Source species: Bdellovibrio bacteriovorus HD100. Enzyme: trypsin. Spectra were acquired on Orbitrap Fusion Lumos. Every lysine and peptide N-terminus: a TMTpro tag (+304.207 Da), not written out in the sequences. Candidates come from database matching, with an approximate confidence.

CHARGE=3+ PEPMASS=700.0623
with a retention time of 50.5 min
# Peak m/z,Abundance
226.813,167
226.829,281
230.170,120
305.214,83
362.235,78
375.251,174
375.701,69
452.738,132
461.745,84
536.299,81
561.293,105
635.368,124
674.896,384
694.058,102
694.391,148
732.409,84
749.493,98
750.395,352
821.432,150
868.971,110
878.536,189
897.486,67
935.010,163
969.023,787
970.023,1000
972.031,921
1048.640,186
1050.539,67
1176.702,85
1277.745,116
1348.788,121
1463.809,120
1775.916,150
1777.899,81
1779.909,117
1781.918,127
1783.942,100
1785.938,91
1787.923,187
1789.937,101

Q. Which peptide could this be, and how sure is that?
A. GSSVDATQAVEAAKR
How sure: high, 99%

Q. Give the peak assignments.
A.
y4: 749.493
y4^2: 375.251
y5: 878.536
y7: 1048.640
y8: 1176.702
y9: 1277.745
y10: 1348.788
y10^2: 674.896
y11: 1463.809
y11^2: 732.409
y14^2: 868.971
b1: 362.235
b3: 536.299
b4: 635.368
b5: 750.395
b6: 821.432
b8: 1050.539
precursor-18^3: 694.058
precursor-17^3: 694.391
tag ion: 305.214

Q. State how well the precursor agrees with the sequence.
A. The theoretical m/z is 700.0631, which gives an error of -1.2 ppm.

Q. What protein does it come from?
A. Osmotically inducible protein OsmC (yhfA, Q6MNU5), residues 95 to 109.

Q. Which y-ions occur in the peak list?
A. y4, y5, y7, y8, y9, y10, y11 and y14.